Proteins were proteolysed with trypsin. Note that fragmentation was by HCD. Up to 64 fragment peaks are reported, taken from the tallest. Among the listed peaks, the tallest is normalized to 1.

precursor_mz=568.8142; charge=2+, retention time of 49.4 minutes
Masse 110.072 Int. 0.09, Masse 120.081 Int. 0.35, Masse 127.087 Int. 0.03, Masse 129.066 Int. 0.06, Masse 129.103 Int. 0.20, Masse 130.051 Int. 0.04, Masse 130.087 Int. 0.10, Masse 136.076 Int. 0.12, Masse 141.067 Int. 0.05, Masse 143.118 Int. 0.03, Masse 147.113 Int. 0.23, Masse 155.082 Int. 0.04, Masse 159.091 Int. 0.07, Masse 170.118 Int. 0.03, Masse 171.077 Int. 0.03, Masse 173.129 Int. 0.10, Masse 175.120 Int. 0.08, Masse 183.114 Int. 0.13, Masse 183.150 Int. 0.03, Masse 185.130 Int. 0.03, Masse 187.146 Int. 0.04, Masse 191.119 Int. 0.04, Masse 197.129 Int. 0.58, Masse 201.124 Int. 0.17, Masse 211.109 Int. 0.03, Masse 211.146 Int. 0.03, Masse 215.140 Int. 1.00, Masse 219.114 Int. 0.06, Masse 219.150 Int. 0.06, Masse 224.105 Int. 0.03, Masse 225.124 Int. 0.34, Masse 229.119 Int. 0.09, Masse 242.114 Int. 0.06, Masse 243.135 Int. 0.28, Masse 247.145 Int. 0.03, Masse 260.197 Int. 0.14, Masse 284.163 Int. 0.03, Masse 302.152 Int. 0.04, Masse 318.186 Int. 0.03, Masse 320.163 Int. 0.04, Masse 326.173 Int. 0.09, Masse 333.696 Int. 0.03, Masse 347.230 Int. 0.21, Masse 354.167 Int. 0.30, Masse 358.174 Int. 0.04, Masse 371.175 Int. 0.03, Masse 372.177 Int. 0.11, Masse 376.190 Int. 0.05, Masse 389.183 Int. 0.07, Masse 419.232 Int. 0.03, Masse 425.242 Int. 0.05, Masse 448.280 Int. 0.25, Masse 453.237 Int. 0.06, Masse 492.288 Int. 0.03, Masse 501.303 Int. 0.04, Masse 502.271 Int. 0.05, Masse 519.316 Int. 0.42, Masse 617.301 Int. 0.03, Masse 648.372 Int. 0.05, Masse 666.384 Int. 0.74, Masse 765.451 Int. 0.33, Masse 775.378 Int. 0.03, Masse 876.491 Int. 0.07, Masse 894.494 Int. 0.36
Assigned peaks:
y1	147.113
y2	260.197
y3	347.230
y4	448.280
y5	519.316
y6	666.384
y6²⁺	333.696
y7	765.451
y8	894.494
b2	243.135
b3	372.177
y1-H2O	129.103
y1-NH3	130.087
y5-H2O	501.303
y6-H2O	648.372
y8-H2O	876.491
b2-H2O	225.124
b3-H2O	354.167
b4-H2O	453.237
a2	215.140
int. SL-CO	173.129
int. SL-H2O	183.114
int. FA-CO	191.119
int. SL	201.124
int. EV-H2O	211.109
int. FA	219.114
int. VF-CO	219.150
int. EV	229.119
int. VF	247.145
int. FAT-H2O	302.152
int. FAT	320.163
int. EVF	376.190
int. VFAT	419.232
imm(F)	120.081
Putative IDs:
1. ELEVFATSLK, 99%
Mods: none
Calculated monoisotopic mass: 1135.6125 Da
Precursor error: +1.2 ppm
Explained intensity: 77%
Stretches of unproven order: E1-L2